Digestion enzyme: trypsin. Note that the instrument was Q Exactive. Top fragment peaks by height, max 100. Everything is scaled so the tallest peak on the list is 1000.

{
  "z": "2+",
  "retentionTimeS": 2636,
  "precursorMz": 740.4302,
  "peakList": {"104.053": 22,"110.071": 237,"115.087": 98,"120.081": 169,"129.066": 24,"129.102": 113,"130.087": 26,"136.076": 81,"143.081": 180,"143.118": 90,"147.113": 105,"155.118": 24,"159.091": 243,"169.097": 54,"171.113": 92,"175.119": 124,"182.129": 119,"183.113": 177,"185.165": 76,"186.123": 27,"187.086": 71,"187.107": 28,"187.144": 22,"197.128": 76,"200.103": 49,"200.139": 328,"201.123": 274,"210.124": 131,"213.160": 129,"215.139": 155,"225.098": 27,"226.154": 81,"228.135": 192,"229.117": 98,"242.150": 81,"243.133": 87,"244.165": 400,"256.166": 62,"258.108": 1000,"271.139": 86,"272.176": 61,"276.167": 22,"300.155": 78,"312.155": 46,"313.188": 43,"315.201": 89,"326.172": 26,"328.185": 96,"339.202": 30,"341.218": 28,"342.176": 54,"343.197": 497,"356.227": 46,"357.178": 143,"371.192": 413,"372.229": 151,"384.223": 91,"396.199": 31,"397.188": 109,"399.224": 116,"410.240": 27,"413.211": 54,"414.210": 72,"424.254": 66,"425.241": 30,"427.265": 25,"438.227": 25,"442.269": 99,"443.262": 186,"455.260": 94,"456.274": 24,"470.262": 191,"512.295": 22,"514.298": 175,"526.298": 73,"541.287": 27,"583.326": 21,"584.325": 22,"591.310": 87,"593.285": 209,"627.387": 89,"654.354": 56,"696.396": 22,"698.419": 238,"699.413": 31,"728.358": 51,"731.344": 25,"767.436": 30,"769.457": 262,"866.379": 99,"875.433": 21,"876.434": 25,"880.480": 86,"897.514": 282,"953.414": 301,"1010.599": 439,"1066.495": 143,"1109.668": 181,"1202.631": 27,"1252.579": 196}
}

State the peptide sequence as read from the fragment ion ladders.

Precursor neutral mass is 1478.846 Da (m/z 740.4302, charge state 2+).

y series, C-terminal end first, starting from the mass of water plus a proton (19.018):
y1 147.113: +128.095 = K
y2 244.165: +97.052 = P
y3 315.201: +71.036 = A
y 443.262: +128.061 = perhaps Q, or A + G (order unknown)
y 514.298: +71.036 = A
y 627.387: +113.089 = L/I
y 698.419: +71.032 = A
y 769.457: +71.038 = A
y 897.514: +128.057 = Q
y 1010.599: +113.085 = L/I
y 1109.668: +99.069 = V
Mass difference, last y ion to MH+: 370.19 = an unread stretch

The b ladder begins at 1.007 (a proton) and is read from the N-terminus:
b2 143.081: +142.074 = possibly A + A
b3 258.108: +115.027 = D
b4 371.192: +113.084 = L/I
b5 470.262: +99.070 = V

The steps fix <gap 142.074>DLVLQAALA<gap 128.061>APK, where a mass stands for residues that they leave open. Read L as L or I.

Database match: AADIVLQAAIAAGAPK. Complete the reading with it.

142.074 = AA (calculated 142.074)
128.061 = AG (calculated 128.059)
Calculated mass 1478.846 Da; observed 1478.846 Da.

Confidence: almost certain
Peak labels: 258.11: b3, 343.20: a4, 1010.60: y11, 371.19: b4, 244.17: y2, 897.51: y10, 769.46: y9, 698.42: y8, 470.26: b5, 443.26: y5, 1109.67: y12, 143.08: b2, 514.30: y6, 399.22: internal ADIV, 129.10: y1-H2O, 147.11: y1, 115.09: a2, 328.19: internal DIV, 384.22: internal LQAA, 627.39: y7, 315.20: y3, 271.14: internal QAA, 880.48: y10-NH3, 226.15: y2-H2O, 300.16: internal ADI, 256.17: internal AAI, 200.10: internal AAG, 313.19: internal LQA, 341.22: internal VLQ, 130.09: y1-NH3, 696.40: y15-NH3 2+
Probable second peptide in the scan: QVWLSSADWMTR/2 at m/z 740.36, with 175.12: y1, 228.14: b2, 276.17: y2, 414.21: b3, 593.29: y4, 866.38: y7, 953.41: y8, 1066.50: y9, 1252.58: y10